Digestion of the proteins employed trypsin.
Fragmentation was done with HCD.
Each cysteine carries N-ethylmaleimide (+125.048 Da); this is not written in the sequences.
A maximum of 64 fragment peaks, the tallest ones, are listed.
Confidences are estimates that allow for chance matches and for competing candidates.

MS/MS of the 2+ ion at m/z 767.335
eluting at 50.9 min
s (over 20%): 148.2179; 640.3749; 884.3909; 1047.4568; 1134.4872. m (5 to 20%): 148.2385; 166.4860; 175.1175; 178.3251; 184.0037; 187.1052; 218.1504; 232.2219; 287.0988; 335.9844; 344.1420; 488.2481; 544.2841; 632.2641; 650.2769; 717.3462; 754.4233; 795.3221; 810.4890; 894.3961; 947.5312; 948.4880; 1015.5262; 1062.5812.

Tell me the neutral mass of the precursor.
With 1.00728 as the proton mass, (m/z − 1.00728) × 2 = 1532.655 Da.

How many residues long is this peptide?
13 residues long.

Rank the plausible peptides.
GDNLSYPACPTDR
Estimated probability: 99%

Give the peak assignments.
175.1175 (y1); 287.0988 (b3); 488.2481 (y4); 632.2641 (b6-H2O); 650.2769 (b6); 884.3909 (y7); 1047.4568 (y8); 1134.4872 (y9)